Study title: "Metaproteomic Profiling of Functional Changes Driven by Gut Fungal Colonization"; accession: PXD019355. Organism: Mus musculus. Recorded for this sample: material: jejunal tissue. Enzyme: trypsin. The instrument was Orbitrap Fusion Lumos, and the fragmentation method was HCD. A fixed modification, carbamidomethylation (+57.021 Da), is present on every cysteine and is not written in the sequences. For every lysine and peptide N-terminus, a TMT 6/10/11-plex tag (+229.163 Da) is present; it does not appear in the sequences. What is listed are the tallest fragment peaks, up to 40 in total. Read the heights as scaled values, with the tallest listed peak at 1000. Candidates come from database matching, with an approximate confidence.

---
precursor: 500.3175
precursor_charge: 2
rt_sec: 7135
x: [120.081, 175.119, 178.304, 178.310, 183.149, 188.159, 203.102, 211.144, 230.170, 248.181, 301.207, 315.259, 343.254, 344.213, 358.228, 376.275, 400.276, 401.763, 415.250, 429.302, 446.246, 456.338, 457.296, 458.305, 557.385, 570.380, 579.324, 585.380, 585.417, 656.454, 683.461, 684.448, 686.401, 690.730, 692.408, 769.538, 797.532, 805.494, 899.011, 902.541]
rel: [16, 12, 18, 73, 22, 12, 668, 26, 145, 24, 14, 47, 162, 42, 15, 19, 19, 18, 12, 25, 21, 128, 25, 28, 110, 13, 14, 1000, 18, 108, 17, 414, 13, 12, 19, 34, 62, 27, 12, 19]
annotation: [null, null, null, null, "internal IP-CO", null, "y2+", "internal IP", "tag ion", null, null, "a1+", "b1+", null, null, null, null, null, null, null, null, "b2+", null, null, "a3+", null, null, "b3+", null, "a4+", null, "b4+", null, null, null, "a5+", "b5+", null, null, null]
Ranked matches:
  LLEVIPS (prob. 0.90)
PTMs: only the fixed ones | Mass error: -1.0 ppm | Backbone bonds with an ion: 5 of 6 | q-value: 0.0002 | Source protein: Peroxisomal bifunctional enzyme (Ehhadh, Q9DBM2) | Species: Mus musculus | Precursor neutral mass: 998.620 Da | Termini: one end was not made by the enzyme | Order taken from the database: P6-S7